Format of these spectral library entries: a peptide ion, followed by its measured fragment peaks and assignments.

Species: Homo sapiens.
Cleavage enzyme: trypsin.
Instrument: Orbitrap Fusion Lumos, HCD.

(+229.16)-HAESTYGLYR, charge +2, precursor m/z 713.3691
230.170; 100 intact tag
175.119; 75 y1
1059.509; 73 y9
1269.604; 61
975.473; 46 b7
1268.609; 45
178.327; 42
298.212; 40
1196.564; 39
859.430; 35 y7
367.230; 34 b1
286.152; 28
136.075; 27 imm(Y)
988.474; 24 y8
1088.555; 23 b8
110.071; 21 imm(H)
321.155; 21 y2-NH3
339.235; 19 a1
227.175; 18
567.310; 18 b3
438.267; 18 b2
1251.585; 16
399.236; 15
696.440; 14
755.387; 14 b5
704.921; 14
353.182; 14
173.149; 13
488.242; 13 b7²⁺
158.092; 13 y1-NH3
654.335; 12 b4
1253.592; 12
704.371; 12 p-H2O²⁺
1060.547; 11
199.180; 11
1267.602; 9
206.092; 9
470.274; 8
691.361; 8
242.150; 8
303.178; 8
918.456; 8 b6
382.208; 8
479.234; 8 b7-H2O²⁺
175.157; 8
157.133; 8
772.397; 7 y6
268.140; 7
737.373; 7 b5-H2O
956.391; 7
269.125; 7
209.103; 7
991.051; 7
841.394; 6
890.456; 6 a6
411.297; 6
185.128; 6
508.290; 6 y4
338.183; 6 y2
186.153; 6
416.263; 6
156.123; 6
284.159; 6
534.814; 5
Probability correct: 99%

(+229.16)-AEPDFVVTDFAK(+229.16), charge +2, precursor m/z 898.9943
230.169; 100 intact tag
430.249; 94 b2
178.319; 87
178.339; 55
376.274; 48 y1
594.380; 42 y3
810.453; 39 y5
301.206; 36 b1
642.326; 35 b4
1368.739; 35
402.255; 32 a2
789.397; 31 b5
273.211; 25 a1
1204.599; 24
888.471; 22 b6
1367.715; 21
386.258; 21
909.525; 21 y6
945.503; 20
790.390; 20
136.075; 19
120.080; 18 imm(F)
110.071; 18
1203.607; 17 b9
447.315; 17 y2
312.153; 16
159.091; 16
1156.645; 15
1642.890; 14
175.118; 14
709.403; 14 y4
1155.640; 13
890.505; 12
1641.853; 11
185.091; 11
988.535; 11 b7 M+1
1543.701; 11
524.805; 10
175.156; 10
987.535; 10 b7
944.519; 10
1640.839; 10
860.466; 10 a6
173.150; 9
384.231; 9
301.241; 8
161.402; 8
149.768; 6
430.194; 6
120.070; 5
Probability correct: 99%

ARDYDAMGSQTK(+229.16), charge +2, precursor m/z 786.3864
621.257; 100 b5
1414.624; 78
951.503; 70 y7
230.168; 39 intact tag
749.427; 38 y5
1417.630; 33
1413.641; 26
211.117; 26 b2-NH3
477.321; 25 y2
376.273; 24 y1
777.385; 21 p-H2O²⁺
343.170; 19 b3
1214.500; 19
880.468; 19 y6
326.143; 16 b3-NH3
1066.536; 13 y8
1344.617; 12 y10
1396.608; 12
743.504; 12
605.376; 12 y3
764.366; 11
713.388; 11
549.275; 10
722.388; 10
675.263; 10 b6-NH3
692.415; 10 y4
1229.594; 10 y9
228.145; 9 b2
178.337; 9
524.244; 8
768.870; 8
1342.595; 8
178.318; 8
777.875; 7 p-NH3²⁺
1415.648; 6
394.123; 6 int. DYD
246.155; 6
1168.494; 6
511.286; 6
478.230; 6
465.159; 6 int. DYDA
523.260; 6
604.229; 5 b5-NH3
251.099; 5
490.445; 5
195.268; 5
533.195; 5
437.149; 5
255.108; 5
259.537; 5
318.869; 4
224.795; 4
357.918; 4
166.986; 4
211.450; 4
211.098; 4
157.700; 4
133.036; 3
Probability correct: 99%

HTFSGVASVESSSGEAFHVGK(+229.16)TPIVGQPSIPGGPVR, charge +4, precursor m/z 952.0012
879.502; 100 y9
110.071; 90 imm(H)
239.113; 81 b2
582.336; 75 y6
945.063; 63 y17²⁺
1063.627; 54 y19²⁺ M+1
178.324; 53
1064.586; 49 y11
1373.782; 36 y14
994.593; 35 y18²⁺
1063.129; 30 y19²⁺
195.087; 23
166.097; 22
1163.652; 22 y12
324.145; 21
1137.160; 21 y20²⁺ M+1
629.301; 20 b6
1172.666; 19
1396.245; 19
1460.767; 19
565.312; 18 y6-NH3
881.499; 16
948.002; 16 p-NH3⁴⁺ M+1
1266.199; 15
211.118; 15 a2
175.118; 15 y1
769.360; 14 b8-H2O
1309.214; 14
1173.183; 14
868.433; 13 b9-H2O
1136.659; 13 y20²⁺
787.369; 13 b8
782.450; 13 y8
230.169; 12 intact tag
221.129; 12
700.340; 12 b7
1395.770; 12 y26²⁺
1265.715; 12
947.753; 11 p-NH3⁴⁺
386.182; 10 b3
363.204; 10
825.536; 10
1352.739; 10
455.199; 10 b4-H2O
1015.490; 10 b10
1460.287; 9 y27²⁺
342.156; 9
1474.844; 9 y15
1172.175; 9 y21²⁺
1007.539; 9
530.235; 9 b5
931.169; 9
997.474; 9 b10-H2O
385.186; 9 b8-H2O²⁺
974.200; 9
350.160; 9
516.336; 8 int. GK(+229.16)T
1554.341; 8
917.063; 8
601.309; 8 a6
611.287; 8 b6-H2O
887.422; 8
909.901; 7
1010.623; 7
Probability correct: 99%